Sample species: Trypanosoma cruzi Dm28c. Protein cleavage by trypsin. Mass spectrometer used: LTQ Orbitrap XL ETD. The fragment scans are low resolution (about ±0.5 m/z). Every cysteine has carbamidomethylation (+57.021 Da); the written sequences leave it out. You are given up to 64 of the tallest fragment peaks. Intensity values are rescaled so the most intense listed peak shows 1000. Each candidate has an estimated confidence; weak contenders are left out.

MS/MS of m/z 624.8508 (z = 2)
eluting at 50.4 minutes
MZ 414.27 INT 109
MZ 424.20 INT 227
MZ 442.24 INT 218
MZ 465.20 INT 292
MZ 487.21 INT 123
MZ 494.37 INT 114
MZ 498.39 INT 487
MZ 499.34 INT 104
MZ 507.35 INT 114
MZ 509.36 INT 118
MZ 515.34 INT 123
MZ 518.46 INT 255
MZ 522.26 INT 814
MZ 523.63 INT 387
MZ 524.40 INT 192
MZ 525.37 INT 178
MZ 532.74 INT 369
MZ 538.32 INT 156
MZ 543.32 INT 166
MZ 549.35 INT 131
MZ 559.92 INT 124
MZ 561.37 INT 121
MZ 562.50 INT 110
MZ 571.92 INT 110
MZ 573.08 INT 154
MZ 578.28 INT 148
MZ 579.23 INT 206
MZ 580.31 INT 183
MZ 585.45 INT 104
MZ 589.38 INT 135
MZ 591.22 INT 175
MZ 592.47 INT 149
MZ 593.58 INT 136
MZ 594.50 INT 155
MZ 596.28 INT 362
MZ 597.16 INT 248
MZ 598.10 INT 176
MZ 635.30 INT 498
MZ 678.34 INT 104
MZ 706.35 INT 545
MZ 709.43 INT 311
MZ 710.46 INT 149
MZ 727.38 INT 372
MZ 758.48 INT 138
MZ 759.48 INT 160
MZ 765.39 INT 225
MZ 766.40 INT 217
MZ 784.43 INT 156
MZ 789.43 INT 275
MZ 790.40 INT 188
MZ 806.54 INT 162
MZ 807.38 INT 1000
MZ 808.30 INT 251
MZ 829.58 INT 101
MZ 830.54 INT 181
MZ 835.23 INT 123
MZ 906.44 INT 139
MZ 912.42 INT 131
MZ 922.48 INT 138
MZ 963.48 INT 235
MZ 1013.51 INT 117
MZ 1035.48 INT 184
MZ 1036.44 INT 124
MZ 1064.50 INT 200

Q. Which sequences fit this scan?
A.
1) ALTGVTALGGFNK (almost certain)

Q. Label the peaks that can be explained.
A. y4 (465.20) | y5 (522.26) | y6 (635.30) | y7 (706.35) | y8 (807.38) | y9 (906.44) | y10 (963.48) | y11 (1064.50) | y11 2+ (532.74) | y12 2+ (589.38) | b5 (442.24) | b6 (543.32) | b8 (727.38) | b9 (784.43) | y8-H2O (789.43) | b5-H2O (424.20) | b7-H2O (596.28) | b8-H2O (709.43) | a5 (414.27) | b8-H2O iso1 (710.46) | y8 iso1 (808.30)

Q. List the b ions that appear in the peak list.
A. b5, b6, b8 and b9.

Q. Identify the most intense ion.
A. At m/z 807.38: y8, corresponding to the last 8 residues (TALGGFNK), charge 1+.

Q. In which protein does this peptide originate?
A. Histone chaperone RTT106/FACT complex subunit SPT16-like middle domain-containing protein (TCDM_00447, V5BBQ6), residues 184 to 196.